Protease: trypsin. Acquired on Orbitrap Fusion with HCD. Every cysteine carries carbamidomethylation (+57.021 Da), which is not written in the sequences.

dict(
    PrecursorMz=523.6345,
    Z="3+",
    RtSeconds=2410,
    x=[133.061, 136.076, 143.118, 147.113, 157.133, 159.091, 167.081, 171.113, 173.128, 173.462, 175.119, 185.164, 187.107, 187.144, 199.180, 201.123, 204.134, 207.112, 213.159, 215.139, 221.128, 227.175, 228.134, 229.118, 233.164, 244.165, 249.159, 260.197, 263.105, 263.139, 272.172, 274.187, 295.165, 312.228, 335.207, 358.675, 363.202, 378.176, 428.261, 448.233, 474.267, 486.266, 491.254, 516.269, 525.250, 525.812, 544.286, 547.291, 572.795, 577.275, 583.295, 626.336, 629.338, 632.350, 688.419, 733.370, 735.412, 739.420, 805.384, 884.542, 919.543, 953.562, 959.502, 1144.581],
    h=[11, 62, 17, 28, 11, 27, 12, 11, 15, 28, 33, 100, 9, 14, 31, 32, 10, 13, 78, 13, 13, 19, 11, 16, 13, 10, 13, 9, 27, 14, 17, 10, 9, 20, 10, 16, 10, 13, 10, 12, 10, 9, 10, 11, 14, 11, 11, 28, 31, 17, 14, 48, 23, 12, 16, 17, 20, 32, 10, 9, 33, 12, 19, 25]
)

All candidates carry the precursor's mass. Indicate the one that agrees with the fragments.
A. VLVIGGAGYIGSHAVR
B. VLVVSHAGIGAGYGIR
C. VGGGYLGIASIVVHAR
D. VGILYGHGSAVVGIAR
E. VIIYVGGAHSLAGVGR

A
Match counts for b and y ions: 12 for A, 5 for B, 3 for C, 2 for D and 3 for E.

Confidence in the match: 99%
Ions assigned: Imm-Y at 136.076; internal-IG-CO at 143.118; internal-IG at 171.113; y(1) at 175.119; a(2) at 185.164; b(2) at 213.159; internal-IGG at 228.134; y(2) at 274.187; b(3) at 312.228; y(11)(2+) at 544.286; y(12)(2+) at 572.795; y(6) at 626.336; y(13)(2+) at 629.338; y(15)(2+) at 735.412; y(7) at 739.420; y(9) at 959.502; y(12) at 1144.581